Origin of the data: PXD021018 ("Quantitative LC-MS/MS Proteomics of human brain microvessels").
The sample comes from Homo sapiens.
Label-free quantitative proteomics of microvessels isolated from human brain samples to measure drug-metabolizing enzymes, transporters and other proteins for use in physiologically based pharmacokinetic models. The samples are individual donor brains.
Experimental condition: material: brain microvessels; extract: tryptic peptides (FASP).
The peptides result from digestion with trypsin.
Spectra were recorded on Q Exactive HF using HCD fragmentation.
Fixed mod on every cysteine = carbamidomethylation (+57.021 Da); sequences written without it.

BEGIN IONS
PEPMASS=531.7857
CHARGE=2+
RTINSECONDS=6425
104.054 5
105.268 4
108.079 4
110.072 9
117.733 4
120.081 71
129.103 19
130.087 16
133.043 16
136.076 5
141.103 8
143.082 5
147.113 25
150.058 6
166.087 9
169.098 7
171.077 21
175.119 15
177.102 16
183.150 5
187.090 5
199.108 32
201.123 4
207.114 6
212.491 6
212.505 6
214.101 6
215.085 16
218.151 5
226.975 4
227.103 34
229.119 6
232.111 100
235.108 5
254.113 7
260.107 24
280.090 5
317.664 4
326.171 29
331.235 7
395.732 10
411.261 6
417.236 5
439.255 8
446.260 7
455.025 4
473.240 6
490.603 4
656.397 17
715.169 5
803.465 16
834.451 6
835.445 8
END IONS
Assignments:
m/z 147.113: y1
m/z 218.151: y2
m/z 331.235: y3
m/z 446.260: y4
m/z 656.397: y6
m/z 803.465: y7
m/z 260.107: b2
m/z 129.103: y1-H2O
m/z 130.087: y1-NH3
m/z 201.123: y2-NH3
m/z 133.043: a1
m/z 232.111: a2
m/z 229.119: ID internal
m/z 326.171: PID internal
m/z 439.255: PIDL internal
m/z 473.240: FPID internal
m/z 120.081: immonium F
Likeliest peptide: CVFPIDLAK, 0.99
Mods: only the fixed ones | Elemental formula: C49H79N11O13S | Share of listed intensity explained: 55% | Backbone bonds with an ion: 6 of 8 | Precursor neutral mass: 1061.557 Da | Specificity: one end was not made by the enzyme | Order taken from the database: C1-V2, P4-I5